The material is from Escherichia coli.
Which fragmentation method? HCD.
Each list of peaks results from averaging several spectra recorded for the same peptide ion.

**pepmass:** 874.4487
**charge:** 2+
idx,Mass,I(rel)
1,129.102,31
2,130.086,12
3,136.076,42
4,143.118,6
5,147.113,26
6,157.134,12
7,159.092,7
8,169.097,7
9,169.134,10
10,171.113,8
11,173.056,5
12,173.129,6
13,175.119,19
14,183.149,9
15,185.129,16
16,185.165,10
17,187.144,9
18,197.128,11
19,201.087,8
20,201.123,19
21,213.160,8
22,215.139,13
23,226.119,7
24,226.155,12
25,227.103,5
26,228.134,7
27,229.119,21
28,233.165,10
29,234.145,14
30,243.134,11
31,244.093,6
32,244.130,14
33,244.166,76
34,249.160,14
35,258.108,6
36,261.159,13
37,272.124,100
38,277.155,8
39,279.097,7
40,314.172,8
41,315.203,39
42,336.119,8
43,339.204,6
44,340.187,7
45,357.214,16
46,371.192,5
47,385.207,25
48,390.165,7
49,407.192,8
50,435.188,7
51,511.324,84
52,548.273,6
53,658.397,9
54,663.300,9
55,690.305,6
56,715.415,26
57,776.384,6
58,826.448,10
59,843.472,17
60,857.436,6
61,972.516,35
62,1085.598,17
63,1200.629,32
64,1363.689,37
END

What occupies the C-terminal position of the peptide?
Lysine (K).

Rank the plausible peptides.
* GDVIYDIEQGFPVAPK (99%)

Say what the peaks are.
{"147.113": "y1", "244.166": "y2", "315.203": "y3", "511.324": "y5", "658.397": "y6", "715.415": "y7", "843.472": "y8", "972.516": "y9", "1085.598": "y10", "1200.629": "y11", "1363.689": "y12", "173.056": "b2", "272.124": "b3", "385.207": "b4", "548.273": "b5", "663.300": "b6", "776.384": "b7", "129.102": "y1-H2O", "130.086": "y1-NH3", "226.155": "y2-H2O", "826.448": "y8-NH3", "244.130": "a3", "357.214": "a4", "143.118": "internal-VA-CO", "169.097": "internal-AP", "169.134": "internal-PV-CO", "171.113": "internal-VA", "185.165": "internal-VI-CO", "197.128": "internal-PV", "201.123": "internal-DI-CO", "213.160": "internal-VI", "215.139": "internal-IE-CO", "229.119": "internal-DI", "243.134": "internal-IE", "249.160": "internal-IY-CO", "258.108": "internal-EQ", "277.155": "internal-IY", "279.097": "internal-YD", "371.192": "internal-IEQ", "136.076": "immonium Y"}